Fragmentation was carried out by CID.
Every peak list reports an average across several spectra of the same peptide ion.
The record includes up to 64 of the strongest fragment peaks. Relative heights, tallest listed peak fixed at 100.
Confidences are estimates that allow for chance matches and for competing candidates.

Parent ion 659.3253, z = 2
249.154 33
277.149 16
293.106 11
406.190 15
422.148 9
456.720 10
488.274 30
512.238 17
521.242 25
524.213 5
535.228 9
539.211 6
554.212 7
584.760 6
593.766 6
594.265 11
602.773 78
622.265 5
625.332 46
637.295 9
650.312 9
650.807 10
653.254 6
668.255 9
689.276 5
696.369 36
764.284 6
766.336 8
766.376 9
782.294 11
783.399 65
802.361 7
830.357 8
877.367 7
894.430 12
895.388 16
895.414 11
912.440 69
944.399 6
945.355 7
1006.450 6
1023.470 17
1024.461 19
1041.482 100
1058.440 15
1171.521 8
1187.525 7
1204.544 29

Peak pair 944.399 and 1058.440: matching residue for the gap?
Gap of 114.041 observed, consistent with residue mass 114.043 for asparagine (N).

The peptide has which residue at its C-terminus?
K, lysine.

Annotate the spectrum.
488.274 [y4], 625.332 [y5], 696.369 [y6], 783.399 [y7], 912.440 [y8], 456.720 [y8(2+)], 1041.482 [y9], 521.242 [y9(2+)], 1204.544 [y10], 602.773 [y10(2+)], 277.149 [b2], 406.190 [b3], 535.228 [b4], 622.265 [b5], 830.357 [b7], 944.399 [b8], 1058.440 [b9], 1171.521 [b10], 766.376 [y7-NH3], 894.430 [y8-H2O], 895.414 [y8-NH3], 1023.470 [y9-H2O], 1024.461 [y9-NH3], 512.238 [y9-H2O(2+)], 1187.525 [y10-NH3], 593.766 [y10-H2O(2+)], 594.265 [y10-NH3(2+)], 249.154 [a2], 802.361 [a7], 650.312 [prec-H2O(2+)], 650.807 [prec-NH3(2+)], 293.106 [int YE], 422.148 [int YEE]

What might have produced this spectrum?
IYEESAHNNLK (confidence 0.99)

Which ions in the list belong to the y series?
y4, y5, y6, y7, y8, y9 and y10.

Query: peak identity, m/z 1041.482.
m/z 1041.482 is assigned as y9, that is, the last 9 residues (EESAHNNLK), charge 1+.